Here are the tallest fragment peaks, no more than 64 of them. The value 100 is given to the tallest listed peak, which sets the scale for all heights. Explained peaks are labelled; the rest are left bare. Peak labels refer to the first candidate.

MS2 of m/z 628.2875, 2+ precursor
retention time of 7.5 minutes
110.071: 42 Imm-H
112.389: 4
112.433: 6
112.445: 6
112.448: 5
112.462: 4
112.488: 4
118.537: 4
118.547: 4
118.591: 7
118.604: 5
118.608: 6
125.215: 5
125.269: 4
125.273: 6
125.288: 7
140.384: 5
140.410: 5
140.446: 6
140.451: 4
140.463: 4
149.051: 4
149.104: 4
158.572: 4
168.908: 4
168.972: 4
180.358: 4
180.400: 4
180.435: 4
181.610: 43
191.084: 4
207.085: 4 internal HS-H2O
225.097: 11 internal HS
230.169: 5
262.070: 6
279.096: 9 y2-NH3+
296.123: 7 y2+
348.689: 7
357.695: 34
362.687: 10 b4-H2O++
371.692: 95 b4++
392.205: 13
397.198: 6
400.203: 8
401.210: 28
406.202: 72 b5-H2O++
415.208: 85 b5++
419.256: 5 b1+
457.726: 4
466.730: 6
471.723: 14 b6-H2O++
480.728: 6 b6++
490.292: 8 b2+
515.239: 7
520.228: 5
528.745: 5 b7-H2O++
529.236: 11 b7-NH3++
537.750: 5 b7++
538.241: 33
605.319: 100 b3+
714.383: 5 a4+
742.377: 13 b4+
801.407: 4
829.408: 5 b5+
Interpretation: (+304.21)-NADHSMNY
How sure: 0.98
Calculated mass: 1254.5624 Da
Bond coverage: 7 of 7
Protein's organism: Homo sapiens

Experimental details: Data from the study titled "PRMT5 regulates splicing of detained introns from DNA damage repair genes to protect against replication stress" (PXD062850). The material is from Homo sapiens. Experimental condition: material: Merkel cell carcinoma cells. Protease: trypsin. These are HCD spectra acquired on Orbitrap Eclipse.